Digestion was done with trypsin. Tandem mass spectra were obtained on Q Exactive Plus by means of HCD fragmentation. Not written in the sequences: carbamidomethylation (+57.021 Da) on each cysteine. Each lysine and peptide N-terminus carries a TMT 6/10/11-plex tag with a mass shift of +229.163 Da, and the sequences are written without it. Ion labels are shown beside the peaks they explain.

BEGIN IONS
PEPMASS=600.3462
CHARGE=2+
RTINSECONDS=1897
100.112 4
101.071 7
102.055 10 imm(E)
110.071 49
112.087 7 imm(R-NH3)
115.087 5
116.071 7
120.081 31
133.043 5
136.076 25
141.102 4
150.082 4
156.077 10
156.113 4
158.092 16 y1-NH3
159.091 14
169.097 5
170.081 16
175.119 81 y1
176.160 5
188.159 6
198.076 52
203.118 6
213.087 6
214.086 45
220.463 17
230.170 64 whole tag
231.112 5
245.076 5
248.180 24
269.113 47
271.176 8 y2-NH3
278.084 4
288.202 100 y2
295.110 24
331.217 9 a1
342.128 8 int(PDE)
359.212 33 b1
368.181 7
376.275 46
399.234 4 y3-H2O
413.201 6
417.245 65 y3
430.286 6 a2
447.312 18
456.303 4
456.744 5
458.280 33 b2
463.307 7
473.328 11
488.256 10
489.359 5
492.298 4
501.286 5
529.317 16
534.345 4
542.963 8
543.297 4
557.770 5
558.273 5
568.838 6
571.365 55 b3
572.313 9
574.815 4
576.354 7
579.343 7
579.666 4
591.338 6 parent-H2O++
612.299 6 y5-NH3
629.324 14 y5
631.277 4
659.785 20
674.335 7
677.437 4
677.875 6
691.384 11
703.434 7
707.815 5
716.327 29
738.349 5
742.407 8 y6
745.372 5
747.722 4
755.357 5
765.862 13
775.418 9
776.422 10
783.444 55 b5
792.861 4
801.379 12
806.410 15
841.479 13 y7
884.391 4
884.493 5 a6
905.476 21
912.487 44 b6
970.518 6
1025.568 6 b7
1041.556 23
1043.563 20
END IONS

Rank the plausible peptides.
EVLPDELR
Assignment confidence: confident

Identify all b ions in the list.
b1, b2, b3, b5, b6 and b7.

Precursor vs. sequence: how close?
The error is +1.5 ppm relative to the theoretical m/z of 600.3453.

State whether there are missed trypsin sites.
Missed sites: 0.

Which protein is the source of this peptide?
uroporphyrinogen-III C-methyltransferase (cobA, A0ABX6NLR4), residues 391 to 398.